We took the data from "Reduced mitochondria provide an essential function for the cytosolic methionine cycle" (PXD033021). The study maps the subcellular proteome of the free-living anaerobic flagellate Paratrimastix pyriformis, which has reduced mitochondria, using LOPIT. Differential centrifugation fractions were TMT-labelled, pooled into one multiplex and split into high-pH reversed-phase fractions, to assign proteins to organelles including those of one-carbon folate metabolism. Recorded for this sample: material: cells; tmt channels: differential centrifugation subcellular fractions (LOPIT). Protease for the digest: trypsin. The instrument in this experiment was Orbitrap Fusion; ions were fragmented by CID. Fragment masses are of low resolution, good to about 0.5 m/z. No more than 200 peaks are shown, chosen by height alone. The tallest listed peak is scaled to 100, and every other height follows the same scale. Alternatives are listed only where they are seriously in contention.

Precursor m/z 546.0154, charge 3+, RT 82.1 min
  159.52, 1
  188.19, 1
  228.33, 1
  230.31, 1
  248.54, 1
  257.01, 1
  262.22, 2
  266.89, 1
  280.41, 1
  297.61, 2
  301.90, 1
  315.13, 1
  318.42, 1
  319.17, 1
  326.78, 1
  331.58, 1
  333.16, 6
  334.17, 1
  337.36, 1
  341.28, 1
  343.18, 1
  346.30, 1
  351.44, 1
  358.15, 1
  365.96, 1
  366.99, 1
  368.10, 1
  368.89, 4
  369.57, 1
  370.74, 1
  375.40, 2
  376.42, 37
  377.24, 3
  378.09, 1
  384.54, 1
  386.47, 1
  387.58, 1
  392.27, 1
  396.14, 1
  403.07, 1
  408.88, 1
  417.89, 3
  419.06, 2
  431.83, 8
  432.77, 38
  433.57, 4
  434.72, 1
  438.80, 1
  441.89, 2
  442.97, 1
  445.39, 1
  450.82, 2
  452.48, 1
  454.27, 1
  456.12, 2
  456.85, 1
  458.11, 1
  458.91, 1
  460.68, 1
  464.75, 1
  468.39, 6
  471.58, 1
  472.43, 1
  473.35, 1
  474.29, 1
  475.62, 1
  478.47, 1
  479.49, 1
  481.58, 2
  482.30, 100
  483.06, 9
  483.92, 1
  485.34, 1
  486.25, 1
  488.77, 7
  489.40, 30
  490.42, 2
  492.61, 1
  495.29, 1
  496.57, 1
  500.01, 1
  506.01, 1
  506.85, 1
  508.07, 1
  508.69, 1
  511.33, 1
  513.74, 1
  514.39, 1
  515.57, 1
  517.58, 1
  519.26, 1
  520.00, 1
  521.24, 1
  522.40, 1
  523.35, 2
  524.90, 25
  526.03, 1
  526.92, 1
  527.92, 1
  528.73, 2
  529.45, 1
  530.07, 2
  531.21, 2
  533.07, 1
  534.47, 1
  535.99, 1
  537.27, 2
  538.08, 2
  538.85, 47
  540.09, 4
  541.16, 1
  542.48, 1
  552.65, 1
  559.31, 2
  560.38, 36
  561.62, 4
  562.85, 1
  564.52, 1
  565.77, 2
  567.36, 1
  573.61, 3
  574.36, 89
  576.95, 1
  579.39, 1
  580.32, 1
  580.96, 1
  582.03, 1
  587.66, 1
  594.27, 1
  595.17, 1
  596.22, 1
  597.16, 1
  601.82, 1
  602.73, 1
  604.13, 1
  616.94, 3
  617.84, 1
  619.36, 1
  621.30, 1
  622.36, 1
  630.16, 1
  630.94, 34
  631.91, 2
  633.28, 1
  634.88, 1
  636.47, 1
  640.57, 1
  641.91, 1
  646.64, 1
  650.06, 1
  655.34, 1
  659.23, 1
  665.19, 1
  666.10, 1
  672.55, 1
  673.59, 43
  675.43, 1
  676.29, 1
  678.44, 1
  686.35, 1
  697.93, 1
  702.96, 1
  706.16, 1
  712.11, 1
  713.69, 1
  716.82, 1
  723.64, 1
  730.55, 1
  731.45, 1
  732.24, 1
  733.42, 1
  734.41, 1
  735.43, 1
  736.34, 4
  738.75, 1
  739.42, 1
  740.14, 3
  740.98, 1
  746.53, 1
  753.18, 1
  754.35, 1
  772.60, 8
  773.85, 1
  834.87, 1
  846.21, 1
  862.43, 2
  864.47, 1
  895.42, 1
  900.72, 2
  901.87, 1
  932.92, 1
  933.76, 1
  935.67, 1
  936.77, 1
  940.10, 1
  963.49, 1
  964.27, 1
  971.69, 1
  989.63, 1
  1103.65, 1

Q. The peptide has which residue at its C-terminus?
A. Lysine [K].

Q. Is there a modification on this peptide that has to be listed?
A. Yes. To report: a TMT 6/10/11-plex tag on the N-terminus and a TMT 6/10/11-plex tag on K12.

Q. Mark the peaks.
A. y1 +K[+229.1629] = 376.42; y2 +L = 489.40; y3 +A = 560.38; y4 +I = 673.59; y5 +V = 772.60; y6 +Q = 900.72; y10 3+ = 417.89; b3 +[+229.1629]-GVH = 523.35; b5 2+ +AA = 333.16; b6 +A = 736.34; b6 2+ = 368.89; b7 2+ +Q = 432.77; b8 2+ +V = 482.30; b9 2+ +I = 538.85; b10 2+ +A = 574.36; b11 2+ +L = 630.94; y1 13C = 377.24; y2 13C = 490.42; y6 13C = 901.87

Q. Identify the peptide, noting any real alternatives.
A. [+229.1629]-GVHAAAQVIALK[+229.1629]
Estimated confidence: 99%

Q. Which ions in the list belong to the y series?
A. y1, y2, y3, y4, y5, y6 and y10.

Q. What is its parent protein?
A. tRNA pseudouridine synthase A (PAPYR_9914, A0ABQ8U9Z4), residues 90 to 101.

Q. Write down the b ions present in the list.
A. b3, b5, b6, b7, b8, b9, b10 and b11.